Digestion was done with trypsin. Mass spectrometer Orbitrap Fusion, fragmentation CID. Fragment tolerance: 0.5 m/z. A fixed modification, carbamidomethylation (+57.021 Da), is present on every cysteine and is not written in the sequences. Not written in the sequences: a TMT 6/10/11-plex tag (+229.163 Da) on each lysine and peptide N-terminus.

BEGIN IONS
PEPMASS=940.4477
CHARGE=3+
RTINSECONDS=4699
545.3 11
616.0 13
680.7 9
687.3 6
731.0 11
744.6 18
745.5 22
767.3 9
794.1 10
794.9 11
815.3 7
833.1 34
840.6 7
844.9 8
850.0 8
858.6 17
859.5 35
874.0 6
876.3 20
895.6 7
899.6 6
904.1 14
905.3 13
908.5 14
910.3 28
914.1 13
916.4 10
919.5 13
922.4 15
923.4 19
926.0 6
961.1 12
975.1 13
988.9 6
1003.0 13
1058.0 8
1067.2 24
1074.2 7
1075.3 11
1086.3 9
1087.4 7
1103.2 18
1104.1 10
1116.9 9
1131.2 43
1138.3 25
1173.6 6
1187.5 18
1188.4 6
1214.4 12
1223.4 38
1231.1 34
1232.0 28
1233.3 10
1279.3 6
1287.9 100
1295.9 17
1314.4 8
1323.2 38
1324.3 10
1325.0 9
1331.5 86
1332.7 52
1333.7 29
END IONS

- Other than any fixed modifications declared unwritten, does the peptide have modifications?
  No, none.

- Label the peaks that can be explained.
  545.3 b(3)+, 687.3 y(6)+, 731.0 y(12)++, 744.6 b(10)++, 794.1 b(11)++, 833.1 b(5)+, 850.0 b(12)-H2O++, 961.1 b(6)+, 975.1 y(8)+, 1003.0 b(14)++, 1067.2 b(15)++, 1074.2 b(7)+, 1086.3 y(9)-NH3+, 1087.4 y(9)-NH3+ isotope, 1103.2 y(9)+, 1104.1 y(9)+ isotope, 1131.2 b(16)++, 1138.3 y(18)++, 1187.5 b(17)++, 1223.4 b(18)++, 1231.1 y(20)++, 1287.9 b(19)++, 1323.2 b(20)++, 1331.5 y(11)+

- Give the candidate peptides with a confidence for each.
  EGECQQLREEVEQCQQLAEAR 99%

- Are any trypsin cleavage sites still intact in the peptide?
  After R8; 1 in total.

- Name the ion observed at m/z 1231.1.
  m/z 1231.1 = y(20)++; the last 20 residues (GECQQLREEVEQCQQLAEAR), charge 2+.

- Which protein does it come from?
  FYVE and coiled-coil domain-containing protein 1 (FYCO1, Q9BQS8), residues 706 to 726.

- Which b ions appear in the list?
  b3, b5, b6, b7, b10, b11, b14, b15, b16, b17, b18, b19 and b20.